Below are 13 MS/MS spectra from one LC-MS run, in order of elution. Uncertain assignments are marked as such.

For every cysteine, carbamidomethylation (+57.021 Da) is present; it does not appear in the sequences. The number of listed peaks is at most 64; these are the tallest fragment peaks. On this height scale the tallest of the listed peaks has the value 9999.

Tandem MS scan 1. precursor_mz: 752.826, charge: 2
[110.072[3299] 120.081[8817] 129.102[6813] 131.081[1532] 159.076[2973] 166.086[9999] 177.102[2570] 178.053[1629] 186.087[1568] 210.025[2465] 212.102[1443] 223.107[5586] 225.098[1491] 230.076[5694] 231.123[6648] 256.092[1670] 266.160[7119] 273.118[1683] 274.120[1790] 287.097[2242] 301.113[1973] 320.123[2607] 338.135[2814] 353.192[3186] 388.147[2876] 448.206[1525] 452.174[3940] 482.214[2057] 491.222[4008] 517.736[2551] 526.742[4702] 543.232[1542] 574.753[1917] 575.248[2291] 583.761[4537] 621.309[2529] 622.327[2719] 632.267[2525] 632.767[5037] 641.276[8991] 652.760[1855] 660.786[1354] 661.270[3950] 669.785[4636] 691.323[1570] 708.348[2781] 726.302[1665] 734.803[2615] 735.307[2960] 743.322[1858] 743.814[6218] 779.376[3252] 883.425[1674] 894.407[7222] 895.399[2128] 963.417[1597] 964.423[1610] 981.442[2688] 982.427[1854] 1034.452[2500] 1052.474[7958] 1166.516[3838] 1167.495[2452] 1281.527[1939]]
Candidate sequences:
  KHSGPNSADSANDGF at M+1 (prob. 99%)
Formula: C61H90N20O25
Explained intensity: 75%
Stretches of unproven order: K1-H2, G4-N6
Fragment assignments: 166.09 (y1); 223.11 (y2); 338.14 (y3); 452.17 (y4); 266.16 (b2); 353.19 (b3); 621.31 (b6); 708.35 (b7); 779.38 (b8); 894.41 (b9); 981.44 (b10); 491.22 (b10++); 1052.47 (b11); 526.74 (b11++); 1166.52 (b12); 583.76 (b12++); 641.28 (b13++); 669.79 (b14++); 320.12 (y3-H2O); 963.42 (b10-H2O); 482.21 (b10-H2O++); 517.74 (b11-H2O++); 574.75 (b12-H2O++); 575.25 (b12-NH3++); 632.27 (b13-H2O++); 632.77 (b13-NH3++); 660.79 (b14-H2O++); 661.27 (b14-NH3++); 743.32 (precursor-H2O++); 743.81 (precursor-NH3++); 131.08 (internal-SA-CO); 159.08 (internal-SA); 186.09 (internal-AN); 212.10 (internal-PN); 225.10 (internal-HS); 230.08 (internal-ND); 273.12 (internal-NSA); 287.10 (internal-NDG); 301.11 (internal-AND); 388.15 (internal-NSAD); 110.07 (immonium H); 120.08 (immonium F); 964.42 (b10-H2O isotope)

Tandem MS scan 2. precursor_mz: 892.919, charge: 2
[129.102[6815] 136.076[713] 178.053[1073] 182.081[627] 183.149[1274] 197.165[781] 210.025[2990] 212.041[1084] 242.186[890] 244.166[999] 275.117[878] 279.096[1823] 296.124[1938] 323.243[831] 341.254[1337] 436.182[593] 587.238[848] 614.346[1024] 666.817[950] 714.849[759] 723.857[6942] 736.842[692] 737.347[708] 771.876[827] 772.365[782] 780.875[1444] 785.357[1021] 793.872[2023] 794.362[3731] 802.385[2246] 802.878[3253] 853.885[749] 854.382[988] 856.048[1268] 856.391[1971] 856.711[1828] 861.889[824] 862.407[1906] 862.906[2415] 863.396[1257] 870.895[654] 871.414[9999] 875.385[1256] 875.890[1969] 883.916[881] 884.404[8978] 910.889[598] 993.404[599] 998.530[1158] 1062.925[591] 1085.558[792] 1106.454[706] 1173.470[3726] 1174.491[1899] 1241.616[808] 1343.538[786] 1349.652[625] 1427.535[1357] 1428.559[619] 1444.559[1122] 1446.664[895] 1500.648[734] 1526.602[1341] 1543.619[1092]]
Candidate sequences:
  KLVTGDRNNSSCR[+0.9840]NY (prob. 90%)
Formula: C71H117N25O27S
Explained intensity: 30%
Stretches of unproven order: K1-L2, G5-D6, R7-N9, S11-C12
Fragment assignments: 182.08 (y1); 296.12 (y2); 1343.54 (y11); 1444.56 (y12); 242.19 (b2); 341.25 (b3); 614.35 (b6); 998.53 (b9); 1085.56 (b10); 666.82 (b12++); 802.39 (b14++); 279.10 (y2-NH3); 436.18 (y3-NH3); 1427.54 (y12-NH3); 1526.60 (y13-NH3); 323.24 (b3-H2O); 736.84 (b13-NH3++); 793.87 (b14-NH3++); 883.92 (precursor-H2O++); 884.40 (precursor-NH3++); 136.08 (immonium Y); 737.35 (b13-NH3++ isotope)

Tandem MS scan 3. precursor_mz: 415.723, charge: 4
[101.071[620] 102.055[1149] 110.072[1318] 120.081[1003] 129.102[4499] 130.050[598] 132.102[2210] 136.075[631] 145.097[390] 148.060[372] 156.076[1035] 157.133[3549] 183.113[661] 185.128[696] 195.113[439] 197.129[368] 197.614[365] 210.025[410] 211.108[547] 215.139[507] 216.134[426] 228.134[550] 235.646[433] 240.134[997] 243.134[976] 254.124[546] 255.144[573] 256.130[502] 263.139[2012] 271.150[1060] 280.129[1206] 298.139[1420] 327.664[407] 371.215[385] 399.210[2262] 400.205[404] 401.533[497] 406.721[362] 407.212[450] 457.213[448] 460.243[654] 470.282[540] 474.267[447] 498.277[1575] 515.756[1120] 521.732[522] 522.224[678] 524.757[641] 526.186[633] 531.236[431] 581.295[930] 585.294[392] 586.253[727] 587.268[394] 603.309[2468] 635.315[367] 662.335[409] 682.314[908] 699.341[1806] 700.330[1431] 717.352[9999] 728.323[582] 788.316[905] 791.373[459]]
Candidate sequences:
  NRQVLEKEGESKEL at M+1 (prob. 99%)
Formula: C69H119N21O26
Explained intensity: 23%
Stretches of unproven order: N1-R2, G9-E13
Fragment assignments: 132.10 (y1); 662.34 (y6); 791.37 (y7); 460.24 (y8++); 524.76 (y9++); 581.30 (y10++); 271.15 (b2); 399.21 (b3); 498.28 (b4); 243.13 (y2-H2O); 515.76 (y9-H2O++); 254.12 (b2-NH3); 371.22 (a3); 470.28 (a4); 101.07 (immonium Q); 102.06 (immonium E)

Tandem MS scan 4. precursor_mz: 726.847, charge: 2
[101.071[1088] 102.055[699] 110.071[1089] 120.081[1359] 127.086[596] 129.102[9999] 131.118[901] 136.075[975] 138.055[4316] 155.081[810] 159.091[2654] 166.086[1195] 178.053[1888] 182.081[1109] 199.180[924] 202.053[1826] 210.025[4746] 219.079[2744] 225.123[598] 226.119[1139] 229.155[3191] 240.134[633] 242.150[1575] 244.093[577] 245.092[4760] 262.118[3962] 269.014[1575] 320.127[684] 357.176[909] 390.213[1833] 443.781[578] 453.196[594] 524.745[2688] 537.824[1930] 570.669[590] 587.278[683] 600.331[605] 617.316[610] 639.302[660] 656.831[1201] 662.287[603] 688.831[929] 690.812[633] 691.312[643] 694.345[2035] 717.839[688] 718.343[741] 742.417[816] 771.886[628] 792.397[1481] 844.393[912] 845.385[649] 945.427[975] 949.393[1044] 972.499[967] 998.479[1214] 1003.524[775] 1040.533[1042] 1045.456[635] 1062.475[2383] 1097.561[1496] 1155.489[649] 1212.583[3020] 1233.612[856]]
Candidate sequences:
  AM[+15.9949]TEEEKNIKWG at M+1 (prob. 99%)
Formula: C62H98N16O22S
Explained intensity: 26%
Stretches of unproven order: A1-M2, E5-N8
Fragment assignments: 262.12 (y2); 390.21 (y3); 1003.52 (y8); 1233.61 (y10); 219.08 (b2); 320.13 (b3); 949.39 (b8); 1062.48 (b9); 688.83 (b11++); 155.08 (b2-CH4SO); 998.48 (b9-CH4SO); 1045.46 (b9-NH3); 587.28 (b10-NH3++); 694.35 (precursor-CH4SO++); 717.84 (precursor-NH3++); 102.06 (immonium E); 159.09 (immonium W); 718.34 (precursor-NH3++ isotope)

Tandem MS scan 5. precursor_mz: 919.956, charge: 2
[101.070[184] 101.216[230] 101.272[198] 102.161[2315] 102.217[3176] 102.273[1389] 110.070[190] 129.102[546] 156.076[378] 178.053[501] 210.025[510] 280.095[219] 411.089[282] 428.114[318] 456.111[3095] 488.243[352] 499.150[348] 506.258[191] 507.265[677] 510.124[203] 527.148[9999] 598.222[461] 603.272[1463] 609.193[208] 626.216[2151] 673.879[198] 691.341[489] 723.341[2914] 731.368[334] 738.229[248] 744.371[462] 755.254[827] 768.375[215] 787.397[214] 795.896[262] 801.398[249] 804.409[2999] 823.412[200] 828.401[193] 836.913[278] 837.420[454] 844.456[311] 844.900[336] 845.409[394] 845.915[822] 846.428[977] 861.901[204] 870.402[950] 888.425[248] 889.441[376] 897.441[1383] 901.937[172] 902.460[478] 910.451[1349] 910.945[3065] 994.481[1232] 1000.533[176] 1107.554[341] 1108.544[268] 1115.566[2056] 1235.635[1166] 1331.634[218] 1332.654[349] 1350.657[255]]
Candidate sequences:
  TETRDKGIVDSERNAF at M+1 (prob. 99%)
Formula: C76H124N24O29
Explained intensity: 34%
Stretches of unproven order: T1-E2, T3-R4, G7-V9, S11-E12
Fragment assignments: 507.27 (y4); 723.34 (y6); 1107.55 (y10); 1235.64 (y11); 1350.66 (y12); 804.41 (y14++); 488.24 (b4); 603.27 (b5); 731.37 (b6); 1000.53 (b9); 1115.57 (b10); 1331.63 (b12); 744.37 (b13++); 801.40 (b14++); 836.91 (b15++); 1332.65 (y12-H2O); 795.90 (y14-NH3++); 828.40 (b15-NH3++); 910.45 (precursor-H2O++); 910.95 (precursor-NH3++); 837.42 (b15++ isotope)

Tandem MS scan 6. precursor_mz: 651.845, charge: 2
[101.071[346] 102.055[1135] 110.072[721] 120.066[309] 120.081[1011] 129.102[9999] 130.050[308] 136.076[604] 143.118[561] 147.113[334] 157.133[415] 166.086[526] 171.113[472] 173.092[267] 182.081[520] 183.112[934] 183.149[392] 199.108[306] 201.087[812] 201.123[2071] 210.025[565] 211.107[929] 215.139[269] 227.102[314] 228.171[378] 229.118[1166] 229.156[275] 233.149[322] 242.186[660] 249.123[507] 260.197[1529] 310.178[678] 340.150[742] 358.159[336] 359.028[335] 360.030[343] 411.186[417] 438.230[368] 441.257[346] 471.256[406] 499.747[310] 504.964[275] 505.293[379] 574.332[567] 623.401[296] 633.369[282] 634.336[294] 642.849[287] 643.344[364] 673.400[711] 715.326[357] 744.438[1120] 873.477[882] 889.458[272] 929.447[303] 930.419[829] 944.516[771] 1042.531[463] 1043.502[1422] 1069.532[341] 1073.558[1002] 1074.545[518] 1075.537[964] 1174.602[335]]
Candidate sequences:
  KVGEN[+0.9840]ADSQIKL (prob. 90%)
Formula: C55H95N15O21
Explained intensity: 19%
Stretches of unproven order: G3-E4, N5-D7, S8-Q9, K11-L12
Fragment assignments: 260.20 (y2); 889.46 (y8); 1075.54 (y10); 1174.60 (y11); 228.17 (b2); 715.33 (b7); 930.42 (b9); 1043.50 (b10); 242.19 (y2-H2O); 642.85 (precursor-H2O++); 643.34 (precursor-NH3++); 101.07 (immonium Q); 102.06 (immonium E)

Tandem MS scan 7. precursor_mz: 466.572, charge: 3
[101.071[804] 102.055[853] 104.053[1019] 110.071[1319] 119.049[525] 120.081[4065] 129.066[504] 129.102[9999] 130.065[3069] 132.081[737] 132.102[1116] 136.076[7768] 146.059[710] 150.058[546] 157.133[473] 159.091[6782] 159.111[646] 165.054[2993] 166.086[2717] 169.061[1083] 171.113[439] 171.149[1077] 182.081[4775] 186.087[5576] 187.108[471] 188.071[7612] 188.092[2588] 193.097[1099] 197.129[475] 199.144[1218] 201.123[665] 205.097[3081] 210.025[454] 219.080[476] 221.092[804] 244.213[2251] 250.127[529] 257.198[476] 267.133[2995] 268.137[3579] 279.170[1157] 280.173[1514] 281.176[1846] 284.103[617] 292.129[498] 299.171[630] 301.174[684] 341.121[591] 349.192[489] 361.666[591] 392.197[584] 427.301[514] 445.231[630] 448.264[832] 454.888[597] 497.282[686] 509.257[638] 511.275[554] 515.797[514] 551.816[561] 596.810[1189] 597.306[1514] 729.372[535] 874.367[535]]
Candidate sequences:
  KKGLKDMGYGNW at M+1 (prob. 70%)
  another sequence or form (prob. 30%)
Fragment assignments: 205.10 (y1); 257.20 (b2); 129.10 (b2++); 427.30 (b4); 511.28 (b9++); 596.81 (b11++); 104.05 (immonium M); 136.08 (immonium Y); 159.09 (immonium W); 597.31 (b11++ isotope)

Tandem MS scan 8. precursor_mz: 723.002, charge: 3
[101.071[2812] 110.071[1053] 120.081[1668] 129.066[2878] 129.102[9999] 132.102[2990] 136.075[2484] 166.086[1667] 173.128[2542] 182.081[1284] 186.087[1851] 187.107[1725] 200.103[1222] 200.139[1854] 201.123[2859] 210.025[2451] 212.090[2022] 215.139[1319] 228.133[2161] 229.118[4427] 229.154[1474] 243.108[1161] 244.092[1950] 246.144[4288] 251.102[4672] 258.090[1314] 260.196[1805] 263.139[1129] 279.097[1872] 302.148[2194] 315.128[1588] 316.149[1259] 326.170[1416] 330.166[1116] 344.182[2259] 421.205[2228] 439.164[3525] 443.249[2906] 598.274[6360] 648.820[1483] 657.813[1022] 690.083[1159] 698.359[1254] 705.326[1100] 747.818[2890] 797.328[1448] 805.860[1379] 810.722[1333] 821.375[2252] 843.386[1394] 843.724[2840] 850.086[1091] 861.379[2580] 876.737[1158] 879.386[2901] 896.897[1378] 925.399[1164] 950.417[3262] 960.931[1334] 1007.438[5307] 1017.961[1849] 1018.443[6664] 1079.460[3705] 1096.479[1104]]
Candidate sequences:
  DYSGRELEEKDGDVQAGANL at M+1 (prob. 99%)
Formula: C89H140N26O37
Explained intensity: 33%
Stretches of unproven order: D1-Y2, S3-L7, K10-D13, V14-Q15
Fragment assignments: 132.10 (y1); 246.14 (y2); 279.10 (b2); 821.38 (b7); 950.42 (b8); 1079.46 (b9); 747.82 (b13++); 861.38 (b15++); 896.90 (b16++); 925.40 (b17++); 960.93 (b18++); 1017.96 (b19++); 228.13 (y2-H2O); 229.12 (y2-NH3); 251.10 (a2); 200.10 (internal-AGA); 243.11 (internal-GAN); 101.07 (immonium Q); 136.08 (immonium Y)

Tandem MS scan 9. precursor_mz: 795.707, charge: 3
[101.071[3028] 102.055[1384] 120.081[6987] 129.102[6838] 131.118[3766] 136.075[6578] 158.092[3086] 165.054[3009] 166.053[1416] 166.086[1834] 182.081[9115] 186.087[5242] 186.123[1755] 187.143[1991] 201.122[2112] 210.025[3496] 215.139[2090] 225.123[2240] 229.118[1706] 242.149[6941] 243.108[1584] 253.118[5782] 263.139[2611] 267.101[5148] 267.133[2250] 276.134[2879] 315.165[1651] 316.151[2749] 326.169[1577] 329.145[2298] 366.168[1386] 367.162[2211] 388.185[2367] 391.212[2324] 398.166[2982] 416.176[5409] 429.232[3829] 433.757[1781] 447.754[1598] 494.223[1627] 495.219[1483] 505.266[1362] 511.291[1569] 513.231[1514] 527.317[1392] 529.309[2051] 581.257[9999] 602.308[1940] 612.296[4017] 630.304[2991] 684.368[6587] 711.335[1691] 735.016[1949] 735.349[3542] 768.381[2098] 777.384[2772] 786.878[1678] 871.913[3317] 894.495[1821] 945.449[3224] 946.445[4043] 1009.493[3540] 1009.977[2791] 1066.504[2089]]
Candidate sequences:
  LQGKEQPLDEEM[+15.9949]KEAFQNAY at M+1 (prob. 99%)
Formula: C103H158N26O37S
Explained intensity: 38%
Stretches of unproven order: L1-Q2, G3-Q6, E10-A15
Fragment assignments: 182.08 (y1); 253.12 (y2); 367.16 (y3); 495.22 (y4); 242.15 (b2); 684.37 (b6); 391.21 (b7++); 894.50 (b8); 447.75 (b8++); 505.27 (b9++); 871.91 (b15++); 945.45 (b16++); 1009.49 (b17++); 1066.50 (b18++); 225.12 (b2-NH3); 315.17 (internal-GKE); 326.17 (internal-PLD); 101.07 (immonium Q); 102.06 (immonium E); 120.08 (immonium F); 136.08 (immonium Y)

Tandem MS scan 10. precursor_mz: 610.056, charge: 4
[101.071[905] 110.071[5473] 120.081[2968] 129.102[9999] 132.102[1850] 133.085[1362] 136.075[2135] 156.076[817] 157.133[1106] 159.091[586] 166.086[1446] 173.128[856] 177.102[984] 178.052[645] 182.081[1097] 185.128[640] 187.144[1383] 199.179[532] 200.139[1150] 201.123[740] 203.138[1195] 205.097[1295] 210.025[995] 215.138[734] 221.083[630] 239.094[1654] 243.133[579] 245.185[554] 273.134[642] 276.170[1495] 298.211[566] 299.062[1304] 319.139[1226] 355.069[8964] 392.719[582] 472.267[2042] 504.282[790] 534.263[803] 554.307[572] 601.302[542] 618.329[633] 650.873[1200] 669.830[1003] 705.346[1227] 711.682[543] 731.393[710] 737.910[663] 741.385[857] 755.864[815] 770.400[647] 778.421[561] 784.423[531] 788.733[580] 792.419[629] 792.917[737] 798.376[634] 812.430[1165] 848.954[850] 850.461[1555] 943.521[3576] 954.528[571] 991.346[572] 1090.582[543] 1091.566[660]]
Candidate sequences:
  GFVHIEDKTAAEDAIRNLHHY at M+1 (prob. 90%)
Formula: C108H162N32O33
Explained intensity: 25%
Stretches of unproven order: G1-F2, H4-I5, E6-D7, A11-H19
Fragment assignments: 182.08 (y1); 319.14 (y2); 669.83 (y11++); 705.35 (y12++); 755.86 (y13++); 711.68 (y18+++); 205.10 (b2); 554.31 (b5); 798.38 (b7); 177.10 (a2); 276.17 (a3); 110.07 (immonium H); 120.08 (immonium F); 136.08 (immonium Y)

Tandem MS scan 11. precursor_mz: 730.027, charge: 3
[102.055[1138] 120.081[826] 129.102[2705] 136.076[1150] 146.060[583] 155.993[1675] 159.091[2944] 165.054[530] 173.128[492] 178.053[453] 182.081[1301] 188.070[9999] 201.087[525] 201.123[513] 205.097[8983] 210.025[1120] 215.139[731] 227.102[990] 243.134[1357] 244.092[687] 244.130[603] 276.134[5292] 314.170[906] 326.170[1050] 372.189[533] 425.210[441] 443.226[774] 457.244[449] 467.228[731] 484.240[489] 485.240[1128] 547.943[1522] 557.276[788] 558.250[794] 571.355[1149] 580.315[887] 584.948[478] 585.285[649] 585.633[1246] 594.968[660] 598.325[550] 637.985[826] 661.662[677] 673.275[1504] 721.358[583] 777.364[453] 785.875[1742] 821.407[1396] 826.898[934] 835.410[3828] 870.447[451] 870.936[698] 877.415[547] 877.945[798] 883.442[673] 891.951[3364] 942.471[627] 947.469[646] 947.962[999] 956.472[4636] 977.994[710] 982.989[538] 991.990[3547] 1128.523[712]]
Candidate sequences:
  AGDKADDIQKRENEVLEAW at M+1 (prob. 99%)
Formula: C93H147N27O34
Explained intensity: 55%
Stretches of unproven order: A1-D3, I8-N13
Fragment assignments: 205.10 (y1); 276.13 (y2); 244.09 (b3); 372.19 (b4); 443.23 (b5); 558.25 (b6); 673.28 (b7); 721.36 (b13++); 785.88 (b14++); 835.41 (b15++); 891.95 (b16++); 956.47 (b17++); 991.99 (b18++); 1128.52 (y9-NH3); 425.21 (b5-H2O); 777.36 (b14-NH3++); 826.90 (b15-NH3++); 883.44 (b16-NH3++); 947.47 (b17-H2O++); 947.96 (b17-NH3++); 982.99 (b18-H2O++); 201.09 (internal-EA); 215.14 (internal-LE-CO); 243.13 (internal-LE); 244.13 (internal-DK); 314.17 (internal-LEA); 102.06 (immonium E); 159.09 (immonium W)

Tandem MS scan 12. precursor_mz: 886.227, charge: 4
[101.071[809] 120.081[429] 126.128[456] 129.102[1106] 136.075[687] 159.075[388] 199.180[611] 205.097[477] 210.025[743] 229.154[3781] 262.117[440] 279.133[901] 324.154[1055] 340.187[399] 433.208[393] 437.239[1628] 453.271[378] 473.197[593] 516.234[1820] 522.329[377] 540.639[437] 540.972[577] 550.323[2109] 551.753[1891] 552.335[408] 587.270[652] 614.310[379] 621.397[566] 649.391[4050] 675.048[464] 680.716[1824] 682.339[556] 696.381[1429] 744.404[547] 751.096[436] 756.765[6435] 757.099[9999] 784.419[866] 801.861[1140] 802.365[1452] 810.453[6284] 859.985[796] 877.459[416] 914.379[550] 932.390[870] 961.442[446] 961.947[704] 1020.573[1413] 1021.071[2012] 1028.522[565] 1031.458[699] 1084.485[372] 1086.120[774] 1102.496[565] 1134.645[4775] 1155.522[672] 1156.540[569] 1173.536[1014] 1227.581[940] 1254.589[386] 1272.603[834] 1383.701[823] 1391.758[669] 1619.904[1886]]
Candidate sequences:
  SAQGESVDSAVAAVPPELLVPPTPHPRPAPQSKPL at M+2 (prob. 90%)
Formula: C158H255N43O49
Explained intensity: 65%
Stretches of unproven order: S1-A2, Q3-E5, S6-A10, P16-L19, P21-K33, P34-L35
Fragment assignments: 229.15 (y2); 1619.90 (y15); 810.45 (y15++); 540.64 (y15+++); 859.99 (y16++); 1086.12 (y20++); 1134.65 (y21++); 756.77 (y21+++); 159.08 (b2); 473.20 (b5); 932.39 (b10); 1031.46 (b11); 1102.50 (b12); 1173.54 (b13); 1272.60 (b14); 914.38 (b10-H2O); 1084.49 (b12-H2O); 1155.52 (b13-H2O); 1254.59 (b14-H2O); 324.15 (internal-PPE); 340.19 (internal-PEL); 437.24 (internal-PPEL); 453.27 (internal-PELL); 550.32 (internal-PPELL); 552.34 (internal-PELLV); 649.39 (internal-PPELLV); 101.07 (immonium Q); 540.97 (y15+++ isotope); 757.10 (y21+++ isotope)

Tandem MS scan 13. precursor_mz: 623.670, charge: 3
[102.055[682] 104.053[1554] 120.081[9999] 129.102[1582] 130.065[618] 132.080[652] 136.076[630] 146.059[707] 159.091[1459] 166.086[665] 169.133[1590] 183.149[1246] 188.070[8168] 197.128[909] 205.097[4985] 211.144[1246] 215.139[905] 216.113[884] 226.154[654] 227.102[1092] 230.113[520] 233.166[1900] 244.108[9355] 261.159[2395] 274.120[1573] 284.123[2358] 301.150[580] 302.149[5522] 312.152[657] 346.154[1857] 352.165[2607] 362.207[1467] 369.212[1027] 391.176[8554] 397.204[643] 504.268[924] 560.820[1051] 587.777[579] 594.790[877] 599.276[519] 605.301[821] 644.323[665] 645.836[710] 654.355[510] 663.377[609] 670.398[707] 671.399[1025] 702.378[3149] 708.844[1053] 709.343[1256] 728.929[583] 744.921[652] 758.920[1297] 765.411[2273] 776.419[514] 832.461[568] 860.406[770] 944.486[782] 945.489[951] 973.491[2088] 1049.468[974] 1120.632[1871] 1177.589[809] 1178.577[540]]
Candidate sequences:
  LPKAKGGEEPLPEGLFW at M+1 (prob. 90%)
Formula: C89H134N20O24
Explained intensity: 31%
Stretches of unproven order: L1-P2, K3-L11, P12-G14
Fragment assignments: 205.10 (y1); 352.17 (y2); 211.14 (b2); 1120.63 (b11); 560.82 (b11++); 702.38 (b14++); 758.92 (b15++); 832.46 (b16++); 197.13 (b4-NH3++); 183.15 (a2); 284.12 (internal-PEG); 397.20 (internal-LPEG); 102.06 (immonium E); 120.08 (immonium F); 159.09 (immonium W)

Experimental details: The analysed material came from Homo sapiens. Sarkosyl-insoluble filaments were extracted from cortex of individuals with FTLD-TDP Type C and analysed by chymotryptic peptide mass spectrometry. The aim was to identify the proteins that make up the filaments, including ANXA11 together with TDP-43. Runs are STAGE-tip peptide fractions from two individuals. Experimental condition: material: prefrontal cortex, sarkosyl-insoluble filament extract; clinical group: FTLD-TDP type C; extract: sarkosyl-insoluble, chymotrypsin digest; fraction: 1. Digest: chymotrypsin. Instrument and fragmentation method: Q Exactive Plus, HCD.